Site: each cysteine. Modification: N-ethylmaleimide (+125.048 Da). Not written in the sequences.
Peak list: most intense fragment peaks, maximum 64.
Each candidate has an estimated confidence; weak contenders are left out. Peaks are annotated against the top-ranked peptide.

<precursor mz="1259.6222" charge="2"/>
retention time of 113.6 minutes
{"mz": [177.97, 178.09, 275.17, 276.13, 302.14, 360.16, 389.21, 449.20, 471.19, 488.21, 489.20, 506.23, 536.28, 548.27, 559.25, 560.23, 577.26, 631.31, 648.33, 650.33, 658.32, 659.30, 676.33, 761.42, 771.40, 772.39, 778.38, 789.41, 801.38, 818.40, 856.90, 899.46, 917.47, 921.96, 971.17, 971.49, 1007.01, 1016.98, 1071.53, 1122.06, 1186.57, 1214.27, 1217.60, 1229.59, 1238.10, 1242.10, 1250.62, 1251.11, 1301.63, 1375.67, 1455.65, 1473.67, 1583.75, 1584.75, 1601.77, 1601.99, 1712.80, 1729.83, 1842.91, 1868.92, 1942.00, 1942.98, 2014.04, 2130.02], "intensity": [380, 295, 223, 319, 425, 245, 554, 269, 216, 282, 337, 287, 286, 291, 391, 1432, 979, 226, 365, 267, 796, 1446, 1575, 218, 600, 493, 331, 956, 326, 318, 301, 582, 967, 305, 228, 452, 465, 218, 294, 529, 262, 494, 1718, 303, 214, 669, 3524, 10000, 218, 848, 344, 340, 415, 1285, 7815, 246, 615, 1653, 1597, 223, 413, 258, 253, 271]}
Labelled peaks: 1251.11 = precursor-NH3(2+), 1601.77 = y(14), 1250.62 = precursor-H2O(2+), 1217.60 = y(10), 1729.83 = y(15), 1842.91 = y(16), 676.33 = b(6), 659.30 = b(6)-NH3, 560.23 = b(5)-NH3, 1584.75 = y(14)-NH3, 577.26 = b(5), 917.47 = b(8), 789.41 = b(7), 1375.67 = y(12), 658.32 = b(6)-H2O, 1712.80 = y(15)-NH3, 771.40 = b(7)-H2O, 899.46 = b(8)-H2O, 389.21 = y(3), 1122.06 = y(20)(2+), 772.39 = b(7)-NH3, 1007.01 = y(18)(2+), 971.49 = y(17)(2+), 302.14 = int(TEA), 1583.75 = y(14)-H2O, 559.25 = b(5)-H2O, 648.33 = a(6), 489.20 = b(4)-NH3, 778.38 = y(6), 801.38 = y(14)(2+), 276.13 = b(2), 921.96 = y(16)(2+), 856.90 = y(15)-NH3(2+), 1071.53 = y(19)(2+), 506.23 = b(4), 536.28 = y(4), 488.21 = b(4)-H2O, 2130.02 = b(19), 449.20 = int(FTEA), 650.33 = y(5), 1186.57 = b(21)(2+), 360.16 = b(3)-NH3, 1868.92 = b(17), 275.17 = y(2), 761.42 = a(7), 1301.63 = b(12)
Call: QFTEAVLQPEGTPGREQNFNQK
Confidence: secure, 99%
PTMs: none | Elemental formula: C109H168N32O37 | Calculated monoisotopic mass: 2517.2248 Da | Matched intensity: 89% | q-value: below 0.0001 | Residues the ladder does not order: Q1-F2, P9-E10, G11-T12, P13-E16

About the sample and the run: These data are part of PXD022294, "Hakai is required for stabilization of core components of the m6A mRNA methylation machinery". The sample analysed here came from Drosophila melanogaster. The sample: strain: S2R+; material: cells; genotype: control knockdown (lacZ dsRNA). Digestion of the proteins employed trypsin. Fragmentation was carried out by HCD, with Q Exactive Plus as the instrument.